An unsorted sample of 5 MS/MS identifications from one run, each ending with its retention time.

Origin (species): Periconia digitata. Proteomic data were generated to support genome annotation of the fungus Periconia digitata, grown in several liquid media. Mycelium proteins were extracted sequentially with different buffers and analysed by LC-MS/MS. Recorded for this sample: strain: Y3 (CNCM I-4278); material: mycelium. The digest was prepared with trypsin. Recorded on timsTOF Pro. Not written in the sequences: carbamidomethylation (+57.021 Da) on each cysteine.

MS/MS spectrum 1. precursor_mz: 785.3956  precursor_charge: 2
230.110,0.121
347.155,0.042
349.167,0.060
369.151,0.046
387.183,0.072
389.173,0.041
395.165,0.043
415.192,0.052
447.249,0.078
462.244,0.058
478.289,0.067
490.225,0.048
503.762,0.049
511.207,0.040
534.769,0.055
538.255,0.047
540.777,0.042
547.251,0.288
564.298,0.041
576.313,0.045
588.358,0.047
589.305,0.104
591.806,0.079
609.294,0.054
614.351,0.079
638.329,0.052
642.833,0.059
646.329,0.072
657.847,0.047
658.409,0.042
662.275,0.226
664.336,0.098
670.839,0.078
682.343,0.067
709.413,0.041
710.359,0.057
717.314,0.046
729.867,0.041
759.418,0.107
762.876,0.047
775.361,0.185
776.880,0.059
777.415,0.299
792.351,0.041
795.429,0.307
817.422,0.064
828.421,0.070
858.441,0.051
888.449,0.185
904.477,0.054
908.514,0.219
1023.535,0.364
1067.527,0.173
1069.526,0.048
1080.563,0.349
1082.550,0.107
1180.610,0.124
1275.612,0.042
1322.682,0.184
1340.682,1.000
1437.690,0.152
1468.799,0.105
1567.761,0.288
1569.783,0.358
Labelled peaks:
- 230.11: y2
- 490.23: y4
- 547.25: y5
- 662.28: y6
- 775.36: y7
- 888.45: y8
- 682.34: b7
- 795.43: b8
- 908.51: b9
- 1023.54: b10
- 1080.56: b11
- 540.78: b11²⁺
- 589.31: b12²⁺
- 1340.68: b13
- 670.84: b13²⁺
- 349.17: b4-H2O
- 462.24: b5-H2O
- 664.34: b7-H2O
- 777.42: b8-H2O
- 1322.68: b13-H2O
- 710.36: b14-H2O²⁺
- 776.88: precursor-NH3²⁺
- 1569.78: precursor
- 415.19: int. GPYP
Potential peptides:
- AHASLTTLLDGPYPN: secure
Eluted at 33.3 min

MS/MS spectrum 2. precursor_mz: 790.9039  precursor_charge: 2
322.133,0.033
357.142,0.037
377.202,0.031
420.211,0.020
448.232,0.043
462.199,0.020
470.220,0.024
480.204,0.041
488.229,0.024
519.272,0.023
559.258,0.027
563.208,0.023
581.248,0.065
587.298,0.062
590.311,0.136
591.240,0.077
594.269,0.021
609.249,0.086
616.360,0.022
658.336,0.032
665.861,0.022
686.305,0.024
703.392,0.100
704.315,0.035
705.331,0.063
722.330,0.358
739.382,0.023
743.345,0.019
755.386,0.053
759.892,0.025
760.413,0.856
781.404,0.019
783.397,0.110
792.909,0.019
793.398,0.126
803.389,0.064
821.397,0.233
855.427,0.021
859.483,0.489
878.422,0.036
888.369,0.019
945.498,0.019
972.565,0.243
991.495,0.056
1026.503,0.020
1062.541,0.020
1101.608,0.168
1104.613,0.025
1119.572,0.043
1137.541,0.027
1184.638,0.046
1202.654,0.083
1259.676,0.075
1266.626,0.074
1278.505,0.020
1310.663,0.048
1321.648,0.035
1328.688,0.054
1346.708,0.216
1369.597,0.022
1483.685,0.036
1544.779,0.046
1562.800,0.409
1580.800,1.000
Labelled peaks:
- 377.20: y3
- 448.23: y4
- 519.27: y5
- 590.31: y6
- 703.39: y7
- 760.41: y8
- 859.48: y9
- 972.57: y10
- 1101.61: y11
- 1202.65: y12
- 1259.68: y13
- 1346.71: y14
- 755.39: y15²⁺
- 322.13: b3
- 480.20: b5
- 609.25: b6
- 722.33: b7
- 821.40: b8
- 878.42: b9
- 991.50: b10
- 1062.54: b11
- 1184.64: y12-H2O
- 1328.69: y14-H2O
- 462.20: b5-H2O
- 591.24: b6-H2O
- 704.32: b7-H2O
- 803.39: b8-H2O
- 581.25: a6
- 793.40: a8
- 1580.80: precursor
Potential peptides:
- AYSGTELVGLAAAETK: secure
Eluted at 30.3 min

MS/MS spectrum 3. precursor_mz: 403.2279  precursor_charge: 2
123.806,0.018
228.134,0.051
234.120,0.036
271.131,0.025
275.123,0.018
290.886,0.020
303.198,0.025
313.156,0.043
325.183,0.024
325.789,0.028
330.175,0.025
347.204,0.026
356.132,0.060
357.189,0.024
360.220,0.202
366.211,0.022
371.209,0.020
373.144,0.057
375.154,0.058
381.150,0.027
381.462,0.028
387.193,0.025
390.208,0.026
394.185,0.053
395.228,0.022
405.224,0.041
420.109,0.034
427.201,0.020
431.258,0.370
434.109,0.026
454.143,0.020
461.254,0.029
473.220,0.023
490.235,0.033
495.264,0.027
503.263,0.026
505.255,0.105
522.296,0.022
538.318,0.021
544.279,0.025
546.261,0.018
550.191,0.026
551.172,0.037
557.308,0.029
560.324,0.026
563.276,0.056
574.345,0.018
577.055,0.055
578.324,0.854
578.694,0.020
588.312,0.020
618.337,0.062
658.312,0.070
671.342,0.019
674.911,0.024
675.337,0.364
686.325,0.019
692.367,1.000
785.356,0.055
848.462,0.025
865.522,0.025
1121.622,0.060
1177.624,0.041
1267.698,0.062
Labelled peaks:
- 303.20: y3
- 360.22: y4
- 431.26: y5
- 578.32: y6
- 692.37: y7
- 228.13: b2
- 503.26: b5
- 675.34: y7-NH3
- 357.19: b3-H2O
- 347.20: a3
Potential peptides:
- LNFAGVGK: secure
Eluted at 18.8 min

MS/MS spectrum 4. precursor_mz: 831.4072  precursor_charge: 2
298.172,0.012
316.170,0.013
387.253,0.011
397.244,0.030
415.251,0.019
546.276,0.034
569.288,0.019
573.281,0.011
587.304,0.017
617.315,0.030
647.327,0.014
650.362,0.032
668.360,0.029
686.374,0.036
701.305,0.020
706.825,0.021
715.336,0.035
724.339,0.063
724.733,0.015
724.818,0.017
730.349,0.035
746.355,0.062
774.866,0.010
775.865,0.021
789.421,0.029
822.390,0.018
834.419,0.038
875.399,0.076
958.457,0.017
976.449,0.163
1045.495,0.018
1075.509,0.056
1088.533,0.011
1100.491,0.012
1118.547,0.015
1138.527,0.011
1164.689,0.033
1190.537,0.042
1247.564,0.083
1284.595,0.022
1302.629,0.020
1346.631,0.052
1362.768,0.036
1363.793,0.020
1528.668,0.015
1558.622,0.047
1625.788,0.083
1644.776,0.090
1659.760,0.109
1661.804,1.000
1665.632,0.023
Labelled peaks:
- 546.28: y4
- 617.32: y5
- 746.36: y6
- 875.40: y7
- 976.45: y8
- 1075.51: y9
- 1190.54: y10
- 1247.56: y11
- 1346.63: y12
- 724.34: y13²⁺
- 774.87: y14²⁺
- 415.25: b4
- 587.30: b6
- 686.37: b7
- 1045.50: b10
- 1302.63: b12
- 715.34: y13-H2O²⁺
- 298.17: b3-H2O
- 397.24: b4-H2O
- 569.29: b6-H2O
- 668.36: b7-H2O
- 1284.60: b12-H2O
- 822.39: precursor-H2O²⁺
- 1661.80: precursor
Potential peptides:
- LTTVGDVTEEAWNAR: secure
Eluted at 30.0 min

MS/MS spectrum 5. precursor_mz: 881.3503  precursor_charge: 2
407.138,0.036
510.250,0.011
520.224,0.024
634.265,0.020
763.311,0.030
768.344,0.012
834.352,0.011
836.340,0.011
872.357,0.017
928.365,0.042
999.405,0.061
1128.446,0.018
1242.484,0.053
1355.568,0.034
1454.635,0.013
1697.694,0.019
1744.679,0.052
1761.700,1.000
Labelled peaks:
- 510.25: y4
- 768.34: y6
- 928.37: y7
- 999.41: y8
- 1128.45: y9
- 1242.48: y10
- 1355.57: y11
- 1454.64: y12
- 407.14: b3
- 520.22: b4
- 634.27: b5
- 763.31: b6
- 834.35: b7
- 872.36: precursor-H2O²⁺
- 1761.70: precursor
Potential peptides:
- M[+15.9949]CVLNEACEEEAYK: secure
Eluted at 19.7 min